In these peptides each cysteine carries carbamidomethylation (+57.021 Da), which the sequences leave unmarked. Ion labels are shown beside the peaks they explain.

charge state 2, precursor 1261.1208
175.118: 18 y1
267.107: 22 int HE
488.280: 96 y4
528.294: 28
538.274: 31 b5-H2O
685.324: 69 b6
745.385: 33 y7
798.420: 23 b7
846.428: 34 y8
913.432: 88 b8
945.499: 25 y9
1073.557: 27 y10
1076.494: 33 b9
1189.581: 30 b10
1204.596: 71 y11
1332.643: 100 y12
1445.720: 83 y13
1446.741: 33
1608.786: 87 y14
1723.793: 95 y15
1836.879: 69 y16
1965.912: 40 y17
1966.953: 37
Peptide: FLASHELDYIQMQVTAADEALR
Chance of being right: 99%
Theoretical neutral mass: 2520.2319 Da; Backbone bonds with an ion: 13 of 21; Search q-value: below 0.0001; Neutral mass: 2520.227 Da

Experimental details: The sample derives from Streptococcus mutans serotype C. Enzyme used for proteolysis: trypsin. The instrument in this experiment was Q Exactive HF.